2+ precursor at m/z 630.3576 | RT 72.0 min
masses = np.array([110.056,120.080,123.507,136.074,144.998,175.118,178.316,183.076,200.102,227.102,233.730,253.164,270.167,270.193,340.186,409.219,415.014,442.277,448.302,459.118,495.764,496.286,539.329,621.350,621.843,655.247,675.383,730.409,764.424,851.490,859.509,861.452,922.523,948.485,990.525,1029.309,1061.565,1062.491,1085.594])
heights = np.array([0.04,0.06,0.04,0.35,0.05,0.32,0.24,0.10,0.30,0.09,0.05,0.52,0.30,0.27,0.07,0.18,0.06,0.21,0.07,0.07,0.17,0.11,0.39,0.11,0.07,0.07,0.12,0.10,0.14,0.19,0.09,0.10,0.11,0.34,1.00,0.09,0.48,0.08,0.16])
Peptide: LRPELLEAYR (prob. 0.98)
Modified residues: none; Molecular formula: C57H94N16O16; Precursor error: -2.2 ppm; Explained intensity: 53%; Bond coverage: 5 of 9; Peptide ends: one end was not made by the enzyme; Order not fixed by the main ion series: L1-R2, P3-E4, L5-E7
Identified fragments:
- 175.12: y1 +R
- 409.22: y3 +AY
- 764.42: y6 +LLE
- 990.53: y8 +PE
- 495.76: y8++
- 270.19: b2 +LR
- 496.29: b4 +PE
- 851.49: b7 +LLE
- 922.52: b8 +A
- 1085.59: b9 +Y
- 253.16: b2-NH3
- 621.35: prec-H2O++
- 621.84: prec-NH3++
- 227.10: int. PE
- 340.19: int. PEL
- 136.07: Imm-Y

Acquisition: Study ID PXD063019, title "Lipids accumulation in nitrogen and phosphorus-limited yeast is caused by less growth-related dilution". Species in the dataset: Yarrowia lipolytica and Rhodotorula toruloides. The sample: strain: IFO0880; material: cells; method: label-free data-dependent acquisition, Orbitrap Fusion Lumos. Proteolytic enzyme: trypsin. The spectra were recorded with HCD fragmentation.